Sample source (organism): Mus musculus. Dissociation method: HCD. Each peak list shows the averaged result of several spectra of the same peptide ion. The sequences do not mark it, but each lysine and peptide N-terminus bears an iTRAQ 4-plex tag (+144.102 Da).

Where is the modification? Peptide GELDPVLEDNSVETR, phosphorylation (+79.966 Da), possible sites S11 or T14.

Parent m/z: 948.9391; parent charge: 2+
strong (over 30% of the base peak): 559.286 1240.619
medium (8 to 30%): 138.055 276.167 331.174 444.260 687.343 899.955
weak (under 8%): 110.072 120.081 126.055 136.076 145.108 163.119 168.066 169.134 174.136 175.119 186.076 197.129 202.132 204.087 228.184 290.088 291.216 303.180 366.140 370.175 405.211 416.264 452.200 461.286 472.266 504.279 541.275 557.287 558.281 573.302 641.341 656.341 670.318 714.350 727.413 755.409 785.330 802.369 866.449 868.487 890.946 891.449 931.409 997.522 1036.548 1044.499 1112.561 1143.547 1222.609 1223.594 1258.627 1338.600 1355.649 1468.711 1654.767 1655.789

Modification site S11, peptide GELDPVLEDNS(ph)VETR. Agreement with y2 at 276.167, y3 at 405.211 and y4 at 504.279 is found for S11 but not for T14.

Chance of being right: 0.99
Explained peaks: 175.119 y1 +R; 276.167 y2 +T; 405.211 y3 +E; 504.279 y4 +V; 785.330 y6 +NS(ph); 1338.600 y11; 202.132 b1 +G; 331.174 b2 +E; 444.260 b3 +L; 559.286 b4 +D; 656.341 b5 +P; 755.409 b6 +V; 868.487 b7 +L; 1112.561 b9 +ED; 573.302 y5-H3PO4; 687.343 y6-H3PO4; 802.369 y7-H3PO4; 931.409 y8-H3PO4; 1044.499 y9-H3PO4; 1240.619 y11-H3PO4; 1355.649 y12-H3PO4; 541.275 b4-H2O; 174.136 a1; 303.180 a2; 416.264 a3; 727.413 a6; 899.955 prec-H3PO4²⁺; 169.134 internal PV-CO; 197.129 internal PV; 145.108 intact tag